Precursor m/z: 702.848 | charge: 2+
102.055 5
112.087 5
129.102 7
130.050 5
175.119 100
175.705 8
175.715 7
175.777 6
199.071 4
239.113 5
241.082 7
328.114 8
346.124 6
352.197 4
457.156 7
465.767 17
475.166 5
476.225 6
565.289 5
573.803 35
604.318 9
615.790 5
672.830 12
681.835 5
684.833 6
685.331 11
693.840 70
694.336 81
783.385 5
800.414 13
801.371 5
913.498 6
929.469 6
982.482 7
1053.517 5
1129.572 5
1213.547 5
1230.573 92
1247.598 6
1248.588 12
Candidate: [+42.0106]-SESELGRKWDR
Conf.: 0.99
Molecular formula: C59H93N19O21 | Share of listed intensity explained: 82% | Bond coverage: 7 of 10 | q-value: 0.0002 | Organism: Homo sapiens | Measured neutral mass: 1403.681 Da | Order not fixed by the main ion series: L5-R7, W9-D10
Ions assigned: a(1) at 102.055, imm(R-NH3) at 112.087, b(1) at 130.050, y(1) at 175.119, b(2)-H2O at 241.082, b(3)-H2O at 328.114, b(3) at 346.124, b(4)-H2O at 457.156, y(7)++ at 465.767, b(4) at 475.166, y(3) at 476.225, y(9)-NH3++ at 565.289, y(9)++ at 573.803, y(4) at 604.318, b(10)++ at 615.790, precursor-H2O++ at 693.840, precursor-NH3++ at 694.336, y(6)-NH3 at 800.414, b(7) at 801.371, y(7)-NH3 at 913.498, b(8) at 929.469, y(9)-NH3 at 1129.572, b(10)-NH3 at 1213.547, b(10) at 1230.573

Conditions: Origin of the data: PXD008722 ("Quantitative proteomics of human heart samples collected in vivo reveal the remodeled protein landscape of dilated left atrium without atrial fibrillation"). The biological material was derived from Homo sapiens. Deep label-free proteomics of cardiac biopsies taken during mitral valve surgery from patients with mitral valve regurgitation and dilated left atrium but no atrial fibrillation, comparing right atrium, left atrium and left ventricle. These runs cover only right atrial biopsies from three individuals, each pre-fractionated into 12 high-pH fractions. Recorded for this sample: material: right atrium biopsy; clinical group: mitral valve regurgitation; fraction: 8. The digesting enzyme was trypsin. The peptide ions were fragmented by HCD; the mass spectrometer was Q Exactive.